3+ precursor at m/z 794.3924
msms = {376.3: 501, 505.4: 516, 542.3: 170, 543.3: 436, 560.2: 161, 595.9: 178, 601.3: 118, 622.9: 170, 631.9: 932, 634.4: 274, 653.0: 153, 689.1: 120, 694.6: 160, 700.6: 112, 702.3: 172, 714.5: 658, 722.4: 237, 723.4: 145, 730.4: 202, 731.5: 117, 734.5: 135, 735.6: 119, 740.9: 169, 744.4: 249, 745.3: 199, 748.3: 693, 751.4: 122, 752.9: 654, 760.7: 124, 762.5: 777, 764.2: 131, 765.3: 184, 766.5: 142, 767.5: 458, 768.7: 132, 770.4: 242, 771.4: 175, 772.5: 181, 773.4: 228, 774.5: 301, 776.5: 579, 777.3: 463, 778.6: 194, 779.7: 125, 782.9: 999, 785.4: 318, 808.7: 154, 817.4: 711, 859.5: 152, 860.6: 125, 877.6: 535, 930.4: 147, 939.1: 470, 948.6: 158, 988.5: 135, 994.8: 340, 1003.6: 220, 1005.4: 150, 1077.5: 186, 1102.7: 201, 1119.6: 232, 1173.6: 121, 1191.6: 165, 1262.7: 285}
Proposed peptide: [+229.1629]-AVNSLSM[+15.9949]ENANQENEEK[+229.1629], high, 99%
Monoisotopic mass: 2380.1582 Da
Intensity explained: 49%
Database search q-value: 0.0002
Protein: Protein BEX1 (BEX1, Q9HBH7)
Location: 8-24
Precursor neutral mass: 2380.155 Da
Interpreted peaks: 376.3 is y1, 505.4 is y2, 595.9 is y8²⁺, 601.3 is b4, 622.9 is b10-H2O²⁺, 631.9 is b10²⁺, 634.4 is y3, 653.0 is y9²⁺, 689.1 is b11²⁺, 714.5 is b5, 748.3 is y4, 752.9 is b12²⁺, 817.4 is b13²⁺, 859.5 is y5-H2O, 877.6 is y5, 939.1 is b15²⁺, 948.6 is b7, 988.5 is y6-NH3, 994.8 is b16-H2O²⁺, 1003.6 is b16²⁺, 1005.4 is y6, 1077.5 is b8, 1119.6 is y7, 1173.6 is b9-H2O or y8-NH3, 1191.6 is b9, 1262.7 is b10

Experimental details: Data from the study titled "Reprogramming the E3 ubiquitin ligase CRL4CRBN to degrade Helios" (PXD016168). The sample was taken from Homo sapiens. Experimental condition: run type: fraction series; strain: Jurkat; material: cells; health: T-cell acute lymphoblastic leukemia cell line; time: 4 hours; tmt channels: vehicle (DMSO) x3, ALV1 1 µM, ALV2 1 µM; fraction: 22. Protein digestion was performed with trypsin. Acquired on Orbitrap Fusion Lumos with CID. Fragments were measured at unit resolution, so match them within 0.5 m/z.